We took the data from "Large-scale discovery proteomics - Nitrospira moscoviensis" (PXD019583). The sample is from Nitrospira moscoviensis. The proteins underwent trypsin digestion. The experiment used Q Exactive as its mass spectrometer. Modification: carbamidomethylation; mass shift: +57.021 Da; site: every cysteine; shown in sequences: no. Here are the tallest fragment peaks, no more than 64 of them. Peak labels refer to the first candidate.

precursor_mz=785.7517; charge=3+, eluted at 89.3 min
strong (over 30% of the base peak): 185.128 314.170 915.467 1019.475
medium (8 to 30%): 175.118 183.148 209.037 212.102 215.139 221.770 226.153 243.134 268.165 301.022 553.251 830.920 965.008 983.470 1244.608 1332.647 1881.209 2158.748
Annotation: 1019.48 = y(9), 1244.61 = y(11) +PK, 915.47 = y(18) 2+, 965.01 = y(19) 2+ +V, 185.13 = b(2) +AL, 314.17 = b(3) +E, 215.14 = LE-CO internal, 226.15 = PK internal, 243.13 = LE internal
Best candidate: ALELVGLLAGSSPKPADEIESMK (0.90)
Elemental formula: C103H175N25O35S | Calculated monoisotopic mass: 2354.2403 Da | Share of listed intensity explained: 55% | Protein: Uncharacterized protein (NITMOv2_4574, A0A0K2GK18) | Protein positions: 62-84 | Organism: Nitrospira moscoviensis